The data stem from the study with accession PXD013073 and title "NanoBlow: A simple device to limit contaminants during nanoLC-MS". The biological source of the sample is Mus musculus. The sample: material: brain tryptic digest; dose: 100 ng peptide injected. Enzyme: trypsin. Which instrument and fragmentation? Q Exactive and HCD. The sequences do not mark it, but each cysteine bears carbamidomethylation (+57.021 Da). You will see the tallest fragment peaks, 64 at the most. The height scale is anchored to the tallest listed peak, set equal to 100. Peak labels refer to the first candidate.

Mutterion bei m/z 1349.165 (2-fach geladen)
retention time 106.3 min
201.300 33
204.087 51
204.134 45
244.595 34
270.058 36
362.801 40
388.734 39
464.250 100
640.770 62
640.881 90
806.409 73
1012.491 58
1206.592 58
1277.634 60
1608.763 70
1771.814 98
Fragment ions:
204.134  y2+ +GK
464.250  y4+ +PY
806.409  y8+
1206.592  y12+
1277.634  y13+ +A
1608.763  y16+ +MAE
1771.814  y17+ +Y
Ranking: {"VTNGELLAQYMAEAASELGPSTPYGK": "highly likely"}
Mods: none
Chemical formula: C118H185N29O41S
Share of listed intensity explained: 53%
Bond coverage: 7 of 25
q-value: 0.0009
Protein match: Endophilin-B2 (Sh3glb2, Q8R3V5)
Order taken from the database: V1-Q9, M11-E13, A15-L18, G19-T22, P23-Y24, G25-K26